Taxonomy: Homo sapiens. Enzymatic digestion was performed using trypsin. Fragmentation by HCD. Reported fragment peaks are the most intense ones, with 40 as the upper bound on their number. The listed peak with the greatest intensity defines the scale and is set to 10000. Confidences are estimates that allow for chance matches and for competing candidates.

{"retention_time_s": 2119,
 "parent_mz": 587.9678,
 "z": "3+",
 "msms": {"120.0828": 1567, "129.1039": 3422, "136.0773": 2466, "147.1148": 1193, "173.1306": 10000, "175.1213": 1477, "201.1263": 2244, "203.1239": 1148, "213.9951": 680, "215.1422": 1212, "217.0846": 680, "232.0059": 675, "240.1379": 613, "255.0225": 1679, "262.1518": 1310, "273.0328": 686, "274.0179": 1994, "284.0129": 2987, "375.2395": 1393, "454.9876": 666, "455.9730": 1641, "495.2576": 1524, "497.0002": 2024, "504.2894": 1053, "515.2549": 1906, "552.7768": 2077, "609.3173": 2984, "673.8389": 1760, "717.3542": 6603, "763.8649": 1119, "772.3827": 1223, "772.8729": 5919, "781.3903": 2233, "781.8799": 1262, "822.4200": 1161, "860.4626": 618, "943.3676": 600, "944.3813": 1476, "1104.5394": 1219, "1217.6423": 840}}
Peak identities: {"173.1306": "a2", "175.1213": "y1", "201.1263": "b2", "262.1518": "y2", "375.2395": "y3", "495.2576": "y8++", "552.7768": "y9++", "609.3173": "y10++", "673.8389": "y11++", "717.3542": "y12++", "772.3827": "y13-H2O++", "772.8729": "y13-NH3++", "781.3903": "y13++", "1104.5394": "y9", "1217.6423": "y10"}
Interpretation: SLQSELDEIN(+0.98)KELSR
Posterior probability: 99%
Formula: C73H124N20O30
Explained intensity: 55%
Protein's organism: Homo sapiens
Observed mass: 1760.882 Da
Stretches of unproven order: S1-L2, E8-E12